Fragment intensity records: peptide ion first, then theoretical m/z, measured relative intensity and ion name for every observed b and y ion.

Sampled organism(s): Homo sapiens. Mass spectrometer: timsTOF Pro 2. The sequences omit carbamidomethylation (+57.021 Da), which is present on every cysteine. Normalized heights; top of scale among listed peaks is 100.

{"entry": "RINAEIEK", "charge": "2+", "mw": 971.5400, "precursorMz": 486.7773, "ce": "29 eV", "peaks": [[276.155, 10, "y2"], [384.235, 12, "b3"], [389.239, 10, "y3"], [455.272, 19, "b4"], [518.282, 7, "y4"], [584.315, 100, "b5"], [589.319, 13, "y5"], [697.399, 79, "b6"], [816.446, 15, "y7"], [826.442, 60, "b7"]]}

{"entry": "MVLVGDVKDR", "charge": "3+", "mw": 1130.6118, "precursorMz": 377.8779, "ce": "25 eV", "peaks": [[290.146, 4, "y2"], [316.672, 10, "y5++"], [344.200, 8, "b3"], [345.182, 12, "y6++"], [394.717, 29, "y7++"], [418.241, 22, "y3"], [443.269, 9, "b4"], [451.259, 21, "y8++"], [500.290, 11, "b5"], [500.793, 8, "y9++"], [517.309, 30, "y4"], [632.336, 20, "y5"], [689.358, 100, "y6"], [788.426, 37, "y7"], [901.510, 5, "y8"]]}

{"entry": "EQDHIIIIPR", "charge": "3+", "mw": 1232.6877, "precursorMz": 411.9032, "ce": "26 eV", "peaks": [[272.172, 100, "y2"], [385.256, 86, "y3"], [431.287, 45, "y7++"], [488.801, 24, "y8++"], [498.340, 84, "y4"], [510.194, 31, "b4"], [552.830, 27, "y9++"], [611.424, 91, "y5"], [623.278, 25, "b5"], [724.508, 35, "y6"], [736.362, 23, "b6"], [849.446, 13, "b7"], [861.567, 15, "y7"], [976.594, 7, "y8"]]}